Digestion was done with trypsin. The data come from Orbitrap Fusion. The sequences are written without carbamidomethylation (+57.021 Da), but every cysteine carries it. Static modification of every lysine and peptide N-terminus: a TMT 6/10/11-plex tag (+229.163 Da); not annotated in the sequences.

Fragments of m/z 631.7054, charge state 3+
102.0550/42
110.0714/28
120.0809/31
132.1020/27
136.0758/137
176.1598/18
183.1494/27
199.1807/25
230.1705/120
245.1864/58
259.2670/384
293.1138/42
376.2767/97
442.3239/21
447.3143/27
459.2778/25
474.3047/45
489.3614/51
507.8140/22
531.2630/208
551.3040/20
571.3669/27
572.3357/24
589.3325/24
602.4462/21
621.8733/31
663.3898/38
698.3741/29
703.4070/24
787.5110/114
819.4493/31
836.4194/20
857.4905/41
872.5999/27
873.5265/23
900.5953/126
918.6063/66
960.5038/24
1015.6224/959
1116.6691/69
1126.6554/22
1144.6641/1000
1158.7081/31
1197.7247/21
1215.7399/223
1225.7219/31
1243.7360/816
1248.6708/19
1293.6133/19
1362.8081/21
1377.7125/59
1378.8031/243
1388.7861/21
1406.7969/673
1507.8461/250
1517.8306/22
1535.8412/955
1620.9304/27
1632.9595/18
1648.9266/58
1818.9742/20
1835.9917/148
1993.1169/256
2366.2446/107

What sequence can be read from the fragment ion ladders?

Since the precursor at m/z 631.7054 has charge 3+, its neutral mass is 1892.094 Da.

The b series goes from the N-terminus, and its starting value is a proton (1.007):
b? 787.5110: +786.5037 = an unassigned stretch
b? 900.5953: +113.0843 = L/I
b? 1015.6224: +115.0271 = maybe D
b? 1144.6641: +129.0417 = E
b? 1243.7360: +99.0719 = V
b? 1406.7969: +163.0609 = Y
b? 1535.8412: +129.0443 = E
b? 1648.9266: +113.0854 = L/I
Between the last b ion and the whole peptide (MH+ - H2O): 226.16 = maybe L/I + L/I

Result: <gap 786.5037>L<gap 115.0271>EVYEL<gap 226.16>, incomplete where a mass is shown. Any L could be I.

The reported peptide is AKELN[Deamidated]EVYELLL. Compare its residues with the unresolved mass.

786.5037 Da is [TMT6plex]-AK[TMT6plex]E, whose residues add up to 786.501.
115.0271 Da is N[Deamidated], whose residues add up to 115.027.
226.16 Da is LL, whose residues add up to 226.168.
Peptide mass: 1892.091 Da (calculated).

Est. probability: 0.99
Fragment annotation:
- y1, 132.1020
- y2, 245.1864
- b3, 787.5110
- b4, 900.5953
- b5, 1015.6224
- b6, 1144.6641
- b7, 1243.7360
- b8, 1406.7969
- b9, 1535.8412
- b10, 1648.9266
- b6-18, 1126.6554
- b7-18, 1225.7219
- b8-18, 1388.7861
- b9-18, 1517.8306
- a4, 872.5999
- a6, 1116.6691
- a7, 1215.7399
- a8, 1378.8031
- a9, 1507.8461
- a10, 1620.9304
- int YE, 293.1138
- imm. E, 102.0550
- imm. Y, 136.0758
- intact tag, 230.1705